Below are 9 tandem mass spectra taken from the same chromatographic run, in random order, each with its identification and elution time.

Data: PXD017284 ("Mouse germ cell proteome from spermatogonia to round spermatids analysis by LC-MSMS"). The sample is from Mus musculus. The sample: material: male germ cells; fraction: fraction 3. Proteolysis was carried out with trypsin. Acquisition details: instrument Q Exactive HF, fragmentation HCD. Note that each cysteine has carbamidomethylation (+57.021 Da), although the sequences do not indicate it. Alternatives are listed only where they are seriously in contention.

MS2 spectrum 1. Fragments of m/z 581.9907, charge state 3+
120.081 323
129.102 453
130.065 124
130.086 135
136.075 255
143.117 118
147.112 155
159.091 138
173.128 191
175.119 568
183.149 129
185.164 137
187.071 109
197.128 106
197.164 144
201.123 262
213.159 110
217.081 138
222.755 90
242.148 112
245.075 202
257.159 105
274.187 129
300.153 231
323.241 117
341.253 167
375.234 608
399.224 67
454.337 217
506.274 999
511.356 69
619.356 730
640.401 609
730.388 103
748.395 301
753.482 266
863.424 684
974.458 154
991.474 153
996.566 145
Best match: KLVLGELQDELMTVR
Estimated confidence: 0.99
Ions assigned: y1 = 175.119, y2 = 274.187, y3 = 375.234, y4 = 506.274, y5 = 619.356, y6 = 748.395, y7 = 863.424, y8 = 991.474, b3 = 341.253, b4 = 454.337, b5 = 511.356, b6 = 640.401, b7 = 753.482, b9 = 996.566, y2-NH3 = 257.159, y6-H2O = 730.388, y8-NH3 = 974.458, b3-H2O = 323.241, internal-TV-CO = 173.128, internal-LV-CO = 185.164, internal-GE = 187.071, internal-TV = 201.123, internal-LV = 213.159, internal-DE-CO = 217.081, internal-LQ = 242.148, internal-DE = 245.075, internal-LGE = 300.153, internal-VLGE = 399.224
Recorded at 77.8 min

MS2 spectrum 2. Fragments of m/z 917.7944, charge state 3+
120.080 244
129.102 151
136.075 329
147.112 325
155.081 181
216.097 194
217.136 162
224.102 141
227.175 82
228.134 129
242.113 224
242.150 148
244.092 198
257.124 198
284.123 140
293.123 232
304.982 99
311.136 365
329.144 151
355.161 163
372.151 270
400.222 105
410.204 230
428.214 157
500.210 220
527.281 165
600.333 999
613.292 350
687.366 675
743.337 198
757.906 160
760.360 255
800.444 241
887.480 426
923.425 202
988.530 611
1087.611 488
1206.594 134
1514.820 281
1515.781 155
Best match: NEQQLFYVSQPGSSVVTSLSPGEAVK
Estimated confidence: 0.99
Ions assigned: y1 = 147.112, y6 = 600.333, y7 = 687.366, y8 = 800.444, y9 = 887.480, y10 = 988.530, y16++ = 757.906, b2 = 244.092, b3 = 372.151, b4 = 500.210, b5 = 613.292, b6 = 760.360, b7 = 923.425, y1-H2O = 129.102, b6-NH3 = 743.337, a2 = 216.097, internal-PG = 155.081, internal-PGS-H2O = 224.102, internal-PGS = 242.113, internal-QL = 242.150, internal-QQ = 257.124, internal-PGE = 284.123, internal-FY = 311.136, internal-PGSS = 329.144, internal-PGEA = 355.161, internal-FYV = 410.204, internal-PGSSV = 428.214, internal-PGSSVV = 527.281, imm. F = 120.080, imm. Y = 136.075
Recorded at 75.5 min

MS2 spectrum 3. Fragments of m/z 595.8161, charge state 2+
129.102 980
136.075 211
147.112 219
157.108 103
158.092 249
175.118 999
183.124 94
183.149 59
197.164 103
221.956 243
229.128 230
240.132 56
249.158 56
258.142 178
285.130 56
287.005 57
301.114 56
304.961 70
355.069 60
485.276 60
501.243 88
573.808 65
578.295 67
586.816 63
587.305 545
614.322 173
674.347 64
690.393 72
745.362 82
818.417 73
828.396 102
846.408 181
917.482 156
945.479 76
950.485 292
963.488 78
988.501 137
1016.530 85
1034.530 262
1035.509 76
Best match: RASGELMTVAR
Estimated confidence: 0.99
Ions assigned: y1 = 175.118, y6 = 690.393, y9 = 963.488, y10 = 1034.530, b5 = 501.243, b6 = 614.322, b7 = 745.362, b8 = 846.408, b9 = 945.479, y1-H2O = 157.108, y1-NH3 = 158.092, y2-NH3 = 229.128, b8-H2O = 828.396, a8 = 818.417, a9 = 917.482, precursor-H2O++ = 586.816, precursor-NH3++ = 587.305
Recorded at 27.8 min

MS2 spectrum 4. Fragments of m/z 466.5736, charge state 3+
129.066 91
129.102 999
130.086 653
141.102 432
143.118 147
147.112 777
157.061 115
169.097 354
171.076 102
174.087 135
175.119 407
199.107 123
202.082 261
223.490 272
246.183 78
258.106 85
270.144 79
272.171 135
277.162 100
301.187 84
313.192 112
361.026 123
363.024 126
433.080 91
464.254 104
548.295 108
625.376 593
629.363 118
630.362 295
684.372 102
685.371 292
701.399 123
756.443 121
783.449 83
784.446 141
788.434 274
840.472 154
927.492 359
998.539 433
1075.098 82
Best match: NSTPASGSAPQKPR
Estimated confidence: 0.99
Ions assigned: y1 = 175.119, y2 = 272.171, y5 = 625.376, y5++ = 313.192, y7 = 783.449, y8 = 840.472, y9 = 927.492, y9++ = 464.254, y10 = 998.539, y11++ = 548.295, b2 = 202.082, a2 = 174.087, internal-TPA = 270.144
Recorded at 13.7 min

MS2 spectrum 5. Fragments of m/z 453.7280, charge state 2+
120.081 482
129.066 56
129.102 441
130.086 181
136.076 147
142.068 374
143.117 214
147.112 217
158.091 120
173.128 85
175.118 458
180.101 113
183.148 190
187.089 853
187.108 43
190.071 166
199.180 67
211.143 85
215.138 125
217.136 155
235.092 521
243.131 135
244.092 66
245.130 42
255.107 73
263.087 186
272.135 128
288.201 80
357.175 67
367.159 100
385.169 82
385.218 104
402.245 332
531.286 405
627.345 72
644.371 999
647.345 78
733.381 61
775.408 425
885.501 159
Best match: MMLELNR
Estimated confidence: 0.99
Ions assigned: y1 = 175.118, y3 = 402.245, y4 = 531.286, y5 = 644.371, y6 = 775.408, b2 = 263.087, y1-NH3 = 158.091, y2-NH3 = 272.135, y3-NH3 = 385.218, y5-NH3 = 627.345, a2 = 235.092, internal-LE-CO = 215.138, internal-ML-CO = 217.136, internal-LE = 243.131, internal-ML = 245.130, internal-ELN = 357.175
Recorded at 47.7 min

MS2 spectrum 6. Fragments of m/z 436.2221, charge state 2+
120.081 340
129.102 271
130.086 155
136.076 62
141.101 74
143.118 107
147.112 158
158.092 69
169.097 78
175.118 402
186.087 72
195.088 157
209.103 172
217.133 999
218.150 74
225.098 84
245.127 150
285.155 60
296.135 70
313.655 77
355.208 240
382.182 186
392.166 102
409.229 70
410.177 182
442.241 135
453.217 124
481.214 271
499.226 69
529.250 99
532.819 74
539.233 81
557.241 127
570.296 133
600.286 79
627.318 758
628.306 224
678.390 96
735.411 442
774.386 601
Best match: HGQSFAPK
Estimated confidence: 0.95
Ions assigned: y1 = 147.112, b2 = 195.088, b4 = 410.177, b5 = 557.241, y1-H2O = 129.102, y1-NH3 = 130.086, b4-H2O = 392.166, b5-H2O = 539.233, a4 = 382.182, a5 = 529.250, imm. F = 120.081
Recorded at 18.6 min

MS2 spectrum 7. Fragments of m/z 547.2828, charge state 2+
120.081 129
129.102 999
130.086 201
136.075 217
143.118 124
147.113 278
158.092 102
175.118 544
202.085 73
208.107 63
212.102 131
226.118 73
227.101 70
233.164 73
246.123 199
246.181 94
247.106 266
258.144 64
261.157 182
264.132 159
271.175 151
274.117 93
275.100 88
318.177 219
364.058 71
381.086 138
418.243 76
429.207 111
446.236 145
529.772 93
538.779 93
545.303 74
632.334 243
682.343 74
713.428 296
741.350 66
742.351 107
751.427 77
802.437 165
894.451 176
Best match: QYGLSVQGNK
Estimated confidence: 0.99
Ions assigned: y1 = 147.113, y2 = 261.157, y3 = 318.177, y4 = 446.236, y5 = 545.303, y6 = 632.334, y8 = 802.437, y1-H2O = 129.102, y1-NH3 = 130.086, y4-NH3 = 429.207, b2-H2O = 274.117, b2-NH3 = 275.100, a2 = 264.132, internal-GLS = 258.144, imm. Y = 136.075
Recorded at 30.7 min

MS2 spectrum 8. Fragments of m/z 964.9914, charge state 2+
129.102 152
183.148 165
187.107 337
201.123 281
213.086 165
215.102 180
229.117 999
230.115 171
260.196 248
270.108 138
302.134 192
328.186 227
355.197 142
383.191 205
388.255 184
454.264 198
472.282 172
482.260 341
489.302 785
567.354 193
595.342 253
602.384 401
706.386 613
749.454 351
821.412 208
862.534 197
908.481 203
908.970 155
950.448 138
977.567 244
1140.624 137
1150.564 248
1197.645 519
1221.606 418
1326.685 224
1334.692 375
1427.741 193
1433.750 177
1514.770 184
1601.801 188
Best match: IDVSSTEGYDLFITQLK
Estimated confidence: 0.99
Ions assigned: y2 = 260.196, y3 = 388.255, y4 = 489.302, y5 = 602.384, y6 = 749.454, y7 = 862.534, y8 = 977.567, y9 = 1140.624, y10 = 1197.645, y11 = 1326.685, y12 = 1427.741, y13 = 1514.770, y14 = 1601.801, b2 = 229.117, b3 = 328.186, y1-H2O = 129.102, a2 = 201.123, internal-VS = 187.107, internal-DV = 215.102, internal-TQ = 230.115, internal-DVS = 302.134
Recorded at 80.3 min

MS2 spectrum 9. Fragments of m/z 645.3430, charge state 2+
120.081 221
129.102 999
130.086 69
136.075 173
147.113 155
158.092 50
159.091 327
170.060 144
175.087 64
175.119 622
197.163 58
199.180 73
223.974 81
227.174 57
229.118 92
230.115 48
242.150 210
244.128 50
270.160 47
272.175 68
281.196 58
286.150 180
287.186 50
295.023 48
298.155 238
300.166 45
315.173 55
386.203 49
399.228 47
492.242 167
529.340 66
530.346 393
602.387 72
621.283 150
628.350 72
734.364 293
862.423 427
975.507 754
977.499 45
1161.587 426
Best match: KWLQLETSER
Estimated confidence: 0.99
Ions assigned: y1 = 175.119, y4 = 492.242, y5 = 621.283, y6 = 734.364, y7 = 862.423, y8 = 975.507, y9 = 1161.587, y1-NH3 = 158.092, y2-H2O = 286.150, b2-NH3 = 298.155, a2 = 287.186, internal-LQ = 242.150, imm. W = 159.091
Recorded at 44.5 min